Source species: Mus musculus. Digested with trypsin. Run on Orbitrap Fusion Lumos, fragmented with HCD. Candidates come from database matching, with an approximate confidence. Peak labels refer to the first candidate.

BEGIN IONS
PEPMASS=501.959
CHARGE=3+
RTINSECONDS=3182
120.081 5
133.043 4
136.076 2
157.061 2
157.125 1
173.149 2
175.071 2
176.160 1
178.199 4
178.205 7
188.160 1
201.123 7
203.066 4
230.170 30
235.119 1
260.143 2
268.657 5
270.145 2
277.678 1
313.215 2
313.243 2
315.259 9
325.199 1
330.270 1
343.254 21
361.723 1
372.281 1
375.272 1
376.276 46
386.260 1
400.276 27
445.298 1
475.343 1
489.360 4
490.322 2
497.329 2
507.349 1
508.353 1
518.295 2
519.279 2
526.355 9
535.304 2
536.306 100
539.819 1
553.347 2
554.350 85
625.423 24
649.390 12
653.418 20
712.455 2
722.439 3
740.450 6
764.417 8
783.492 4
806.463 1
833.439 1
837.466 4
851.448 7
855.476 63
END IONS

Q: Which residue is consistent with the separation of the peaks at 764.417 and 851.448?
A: The step is 87.031; serine (S) has residue mass 87.032 and matches it.

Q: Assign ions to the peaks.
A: 376.276 is y1, 536.306 is y2, 268.657 is y2^2, 649.390 is y3, 325.199 is y3^2, 764.417 is y4, 851.448 is y5, 343.254 is b1, 400.276 is b2, 497.329 is b3, 554.350 is b4, 653.418 is b5, 740.450 is b6, 855.476 is b7, 518.295 is y2-H2O, 519.279 is y2-NH3, 260.143 is y2-NH3^2, 833.439 is y5-H2O, 722.439 is b6-H2O, 837.466 is b7-H2O, 315.259 is a1, 372.281 is a2, 526.355 is a4, 625.423 is a5, 712.455 is a6, 175.071 is int. SD-CO, 203.066 is int. SD, 133.043 is imm C(cam), 230.170 is tag ion

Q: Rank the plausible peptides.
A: (tmt)-LGPGVSDIC(cam)K(tmt)
Confidence: 0.99

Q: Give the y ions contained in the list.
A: y1, y2, y3, y4 and y5.

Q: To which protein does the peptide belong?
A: Prosaposin (Psap, Q61207), residues 232 to 241.

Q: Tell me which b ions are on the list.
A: b1, b2, b3, b4, b5, b6 and b7.

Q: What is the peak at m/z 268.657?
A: That peak, m/z 268.657, is y2^2: the last 2 residues (CK), charge 2+.